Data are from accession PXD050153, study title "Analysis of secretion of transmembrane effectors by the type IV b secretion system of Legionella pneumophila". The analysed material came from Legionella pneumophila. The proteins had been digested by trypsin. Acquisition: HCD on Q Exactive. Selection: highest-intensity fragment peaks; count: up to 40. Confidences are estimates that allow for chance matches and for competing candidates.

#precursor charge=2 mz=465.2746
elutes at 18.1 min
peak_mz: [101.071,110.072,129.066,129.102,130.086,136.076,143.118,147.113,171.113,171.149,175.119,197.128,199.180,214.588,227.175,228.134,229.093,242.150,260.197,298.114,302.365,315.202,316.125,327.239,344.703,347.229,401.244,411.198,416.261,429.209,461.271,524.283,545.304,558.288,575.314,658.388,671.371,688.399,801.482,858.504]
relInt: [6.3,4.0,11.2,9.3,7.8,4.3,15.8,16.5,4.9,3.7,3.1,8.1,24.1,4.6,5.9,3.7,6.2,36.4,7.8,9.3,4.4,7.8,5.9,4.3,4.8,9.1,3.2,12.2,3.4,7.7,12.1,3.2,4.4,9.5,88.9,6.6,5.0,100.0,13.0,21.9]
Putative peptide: AGLINNSIK
ID confidence: 99%
PTMs: none | Chemical formula: C40H72N12O13 | Mass error: +0.5 ppm | Matched intensity: 86% | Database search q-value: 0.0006 | Protein match: Large ribosomal subunit protein uL15 (rplO, Q5ZYM4) | Residues: 98-106 | Taxon: Legionella pneumophila
Peaks accounted for: a_2 = 101.071; b_2 = 129.066; y_1-H2O = 129.102; y_1-NH3 = 130.086; GL-CO internal = 143.118; y_1 = 147.113; GL internal = 171.113; LI-CO internal = 199.180; LI internal = 227.175; IN internal = 228.134; NN internal = 229.093; b_3 = 242.150; y_2 = 260.197; NNS-H2O internal = 298.114; NNS internal = 316.125; y_6^2 = 344.703; y_3 = 347.229; y_7^2 = 401.244; INNS internal = 429.209; y_4 = 461.271; y_5-NH3 = 558.288; y_5 = 575.314; y_6-NH3 = 671.371; y_6 = 688.399; y_7 = 801.482; y_8 = 858.504